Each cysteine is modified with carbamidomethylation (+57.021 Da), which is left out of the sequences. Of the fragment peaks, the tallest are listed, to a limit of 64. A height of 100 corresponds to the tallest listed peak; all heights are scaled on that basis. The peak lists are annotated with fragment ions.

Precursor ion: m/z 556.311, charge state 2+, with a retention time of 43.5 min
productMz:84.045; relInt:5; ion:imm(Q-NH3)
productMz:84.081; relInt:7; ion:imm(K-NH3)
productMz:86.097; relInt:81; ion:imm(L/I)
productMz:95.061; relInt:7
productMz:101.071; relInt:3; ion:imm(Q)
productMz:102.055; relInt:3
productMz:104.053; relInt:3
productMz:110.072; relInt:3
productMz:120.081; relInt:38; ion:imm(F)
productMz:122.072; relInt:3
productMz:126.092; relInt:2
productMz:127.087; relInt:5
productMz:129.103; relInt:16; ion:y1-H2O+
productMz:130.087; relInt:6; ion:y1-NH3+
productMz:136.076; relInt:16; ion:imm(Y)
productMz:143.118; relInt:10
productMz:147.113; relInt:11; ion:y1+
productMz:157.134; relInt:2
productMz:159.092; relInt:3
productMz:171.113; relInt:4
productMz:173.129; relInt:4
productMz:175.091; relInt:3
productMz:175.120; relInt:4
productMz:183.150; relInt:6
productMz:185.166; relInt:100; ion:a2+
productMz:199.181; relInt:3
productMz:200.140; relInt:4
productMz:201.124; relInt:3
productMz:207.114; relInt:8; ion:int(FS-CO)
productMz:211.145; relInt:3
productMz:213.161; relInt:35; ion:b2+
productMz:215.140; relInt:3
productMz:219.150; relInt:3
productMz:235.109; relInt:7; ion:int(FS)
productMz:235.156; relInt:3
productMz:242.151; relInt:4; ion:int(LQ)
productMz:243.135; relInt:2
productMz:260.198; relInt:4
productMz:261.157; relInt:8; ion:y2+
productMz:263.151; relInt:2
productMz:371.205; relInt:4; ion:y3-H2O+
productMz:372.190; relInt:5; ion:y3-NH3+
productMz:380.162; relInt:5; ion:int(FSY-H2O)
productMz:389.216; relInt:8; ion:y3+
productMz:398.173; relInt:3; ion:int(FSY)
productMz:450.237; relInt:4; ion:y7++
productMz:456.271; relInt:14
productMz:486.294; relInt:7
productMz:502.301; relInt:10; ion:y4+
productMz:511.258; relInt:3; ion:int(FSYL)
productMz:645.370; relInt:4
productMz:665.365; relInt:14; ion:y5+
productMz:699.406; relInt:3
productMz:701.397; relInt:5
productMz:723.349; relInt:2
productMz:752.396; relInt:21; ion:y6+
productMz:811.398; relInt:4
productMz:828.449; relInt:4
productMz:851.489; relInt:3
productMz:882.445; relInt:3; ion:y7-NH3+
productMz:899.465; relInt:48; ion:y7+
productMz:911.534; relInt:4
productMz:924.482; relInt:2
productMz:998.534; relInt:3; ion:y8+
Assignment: LVFSYLQNK
Reliability: confident
Close rivals: n/a
Modifications: none | Matched intensity: 76% | Bond coverage: 8 of 8 | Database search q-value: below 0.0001 | Observed mass: 1110.607 Da | Order not shown by the fragments: none

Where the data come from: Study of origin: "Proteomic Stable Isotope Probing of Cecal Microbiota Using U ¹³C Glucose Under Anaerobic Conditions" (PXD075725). Recorded for this sample: organism: mouse cecal microbiota; treatment: 100% U-13C glucose labelling; medium: deoxygenated M9 medium with 0.3 g/L sodium thioglycolate; setting: anaerobic incubation. Protease: trypsin. These are HCD spectra acquired on Orbitrap Fusion Lumos.